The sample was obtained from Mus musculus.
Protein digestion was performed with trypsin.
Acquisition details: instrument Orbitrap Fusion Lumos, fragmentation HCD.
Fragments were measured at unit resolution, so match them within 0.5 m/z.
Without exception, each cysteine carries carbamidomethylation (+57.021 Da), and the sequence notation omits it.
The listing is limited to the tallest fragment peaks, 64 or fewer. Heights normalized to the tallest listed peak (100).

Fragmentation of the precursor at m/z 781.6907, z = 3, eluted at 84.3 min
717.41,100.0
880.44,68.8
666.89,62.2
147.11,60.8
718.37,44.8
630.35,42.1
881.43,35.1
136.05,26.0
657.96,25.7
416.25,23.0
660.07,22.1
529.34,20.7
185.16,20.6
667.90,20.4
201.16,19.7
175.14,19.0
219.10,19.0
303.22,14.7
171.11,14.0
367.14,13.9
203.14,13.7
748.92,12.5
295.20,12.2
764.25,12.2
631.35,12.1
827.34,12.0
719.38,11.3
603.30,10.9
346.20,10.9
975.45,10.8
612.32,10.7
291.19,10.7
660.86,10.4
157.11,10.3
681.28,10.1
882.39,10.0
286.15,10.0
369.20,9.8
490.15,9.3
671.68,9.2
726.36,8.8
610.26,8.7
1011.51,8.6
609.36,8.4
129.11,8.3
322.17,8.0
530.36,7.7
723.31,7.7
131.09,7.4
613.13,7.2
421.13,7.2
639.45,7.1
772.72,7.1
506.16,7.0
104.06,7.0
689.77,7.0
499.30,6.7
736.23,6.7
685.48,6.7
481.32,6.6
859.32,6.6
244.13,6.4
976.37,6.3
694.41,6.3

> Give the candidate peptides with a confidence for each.
  LGTTTHDTCTEDMYSTLLQR, probability 99%

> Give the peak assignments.
175.14 y1, 303.22 y2, 416.25 y3, 529.34 y4, 630.35 y5, 717.41 y6, 880.44 y7, 1011.51 y8, 171.11 b2, 726.36 b7, 827.34 b8, 609.36 b11 2+, 666.89 b12 2+, 157.11 y1-H2O, 286.15 y2-NH3, 723.31 b13-H2O 2+, 244.13 a3, 657.96 b12-H2O 2+ or y16 3+, 104.06 imm(M), 136.05 imm(Y), 530.36 y4 isotope, 631.35 y5 isotope, 718.37 y6 isotope, 881.43 y7 isotope

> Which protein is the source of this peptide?
Protein FAM193A (Fam193a, Q8CGI1), residues 98 to 117.

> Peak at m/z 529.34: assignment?
The ion at m/z 529.34 is y4, corresponding to the last 4 residues (LLQR), charge 1+.